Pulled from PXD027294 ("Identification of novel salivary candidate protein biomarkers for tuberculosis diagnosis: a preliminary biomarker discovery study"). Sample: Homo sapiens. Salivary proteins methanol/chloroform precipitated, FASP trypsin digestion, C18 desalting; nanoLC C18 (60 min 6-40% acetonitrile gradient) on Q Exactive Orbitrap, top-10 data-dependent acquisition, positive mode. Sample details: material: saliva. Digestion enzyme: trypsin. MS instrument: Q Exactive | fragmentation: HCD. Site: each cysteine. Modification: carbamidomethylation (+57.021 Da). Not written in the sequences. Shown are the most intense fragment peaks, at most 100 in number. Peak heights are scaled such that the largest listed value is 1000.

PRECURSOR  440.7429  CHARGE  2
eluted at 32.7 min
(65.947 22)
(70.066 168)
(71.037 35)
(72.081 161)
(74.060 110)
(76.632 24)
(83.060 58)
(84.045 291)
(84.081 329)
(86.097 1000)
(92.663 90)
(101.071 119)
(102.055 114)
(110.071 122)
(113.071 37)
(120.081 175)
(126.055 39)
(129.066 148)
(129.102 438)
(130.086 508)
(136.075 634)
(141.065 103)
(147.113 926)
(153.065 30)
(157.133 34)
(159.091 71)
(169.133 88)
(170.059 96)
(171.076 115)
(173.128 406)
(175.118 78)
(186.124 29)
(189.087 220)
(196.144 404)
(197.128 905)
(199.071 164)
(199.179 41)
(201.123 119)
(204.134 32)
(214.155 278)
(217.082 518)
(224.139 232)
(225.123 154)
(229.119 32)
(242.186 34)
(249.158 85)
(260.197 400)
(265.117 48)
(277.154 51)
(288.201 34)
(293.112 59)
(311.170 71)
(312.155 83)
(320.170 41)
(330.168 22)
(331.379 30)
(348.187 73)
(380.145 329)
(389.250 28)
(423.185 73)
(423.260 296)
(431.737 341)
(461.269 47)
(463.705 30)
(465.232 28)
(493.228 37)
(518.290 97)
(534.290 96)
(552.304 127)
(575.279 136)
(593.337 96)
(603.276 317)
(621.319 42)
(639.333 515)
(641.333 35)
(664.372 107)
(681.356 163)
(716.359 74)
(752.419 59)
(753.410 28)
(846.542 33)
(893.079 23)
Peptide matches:
  QLSEYLK - high
Backbone bonds with an ion: 6 of 6 | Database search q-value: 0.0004 | Protein match: Lactoperoxidase (LPO, P22079) | Observed mass: 879.471 Da | Residues the ladder does not order: none
Assignments:
84.05,imm(E-H2O)
84.08,imm(K-NH3)
86.10,imm(L/I)
101.07,a1
102.06,imm(E)
129.10,y1-H2O
130.09,y1-NH3
136.08,imm(Y)
147.11,y1
173.13,internal LS-CO
189.09,internal SE-CO
199.07,internal SE-H2O
201.12,internal LS
214.16,a2
217.08,internal SE
224.14,b2-H2O
225.12,b2-NH3
242.19,y2-H2O
249.16,internal YL-CO
260.20,y2
265.12,internal EY-CO
277.15,internal YL
293.11,internal EY
311.17,b3-H2O
312.16,b3-NH3
320.17,y5²⁺
330.17,internal LSE
380.15,internal SEY
423.26,y3
431.74,p-H2O²⁺
493.23,internal LSEY
534.29,y4-H2O
552.30,y4
603.28,b5-H2O
621.32,y5-H2O
639.33,y5
716.36,b6-H2O
752.42,y6